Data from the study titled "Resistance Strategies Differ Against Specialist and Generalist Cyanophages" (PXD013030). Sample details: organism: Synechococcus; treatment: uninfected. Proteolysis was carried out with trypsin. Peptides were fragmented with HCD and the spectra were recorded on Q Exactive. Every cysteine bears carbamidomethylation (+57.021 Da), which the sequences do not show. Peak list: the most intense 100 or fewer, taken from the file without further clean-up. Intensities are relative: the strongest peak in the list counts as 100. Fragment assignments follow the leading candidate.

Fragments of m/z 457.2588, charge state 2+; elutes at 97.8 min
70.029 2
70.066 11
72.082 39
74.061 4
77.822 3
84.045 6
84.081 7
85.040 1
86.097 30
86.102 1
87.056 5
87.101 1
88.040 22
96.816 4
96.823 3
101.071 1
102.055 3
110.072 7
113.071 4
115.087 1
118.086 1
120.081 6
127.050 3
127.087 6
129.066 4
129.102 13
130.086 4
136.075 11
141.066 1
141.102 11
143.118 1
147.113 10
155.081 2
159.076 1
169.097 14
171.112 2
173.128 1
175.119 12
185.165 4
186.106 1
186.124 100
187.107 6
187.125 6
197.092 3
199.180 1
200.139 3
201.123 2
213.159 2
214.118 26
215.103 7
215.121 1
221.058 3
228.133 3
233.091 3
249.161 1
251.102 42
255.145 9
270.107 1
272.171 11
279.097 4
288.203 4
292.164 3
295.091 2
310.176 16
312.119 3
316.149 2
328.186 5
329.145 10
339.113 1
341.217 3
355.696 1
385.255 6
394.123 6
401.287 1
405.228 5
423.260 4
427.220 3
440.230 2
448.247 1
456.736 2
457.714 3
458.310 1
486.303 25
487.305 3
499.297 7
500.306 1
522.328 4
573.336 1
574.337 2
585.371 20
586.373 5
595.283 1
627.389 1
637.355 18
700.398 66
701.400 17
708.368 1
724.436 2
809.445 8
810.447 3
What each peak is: 175.119 is y(1), 272.171 is y(2), 385.255 is y(3), 486.303 is y(4), 585.371 is y(5), 700.398 is y(6), 214.118 is b(2), 329.145 is b(3), 255.145 is y(2)-NH3, 197.092 is b(2)-NH3, 312.119 is b(3)-NH3, 87.056 is a(1), 186.124 is a(2), 173.128 is int(VT-CO), 187.107 is int(VD-CO), 201.123 is int(VT), 215.103 is int(VD), 316.149 is int(DVT), 70.066 is imm. P, 72.082 is imm. V, 74.061 is imm. T, 86.097 is imm. L/I, 88.040 is imm. D, 87.101 is imm. L/I M+1, 187.125 is a(2) M+1, 215.121 is b(2) M+1, 487.305 is y(4) M+1, 586.373 is y(5) M+1, 701.400 is y(6) M+1
Best candidate: NVDVTIPR
How sure: 99%
Could also be: none close
Modifications: none; Chemical formula: C39H68N12O13; Monoisotopic mass: 912.5029 Da; Error: +0.2 ppm; Explained intensity: 59%; Bonds covered: 6 of 7; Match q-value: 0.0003; Observed mass: 912.503 Da
Probably mixed in: DYDVIYK [z=2] - 147.113 is y(1), 279.097 is b(2), 310.176 is y(2), 394.123 is b(3), 423.260 is y(3), 522.328 is y(4), 637.355 is y(5)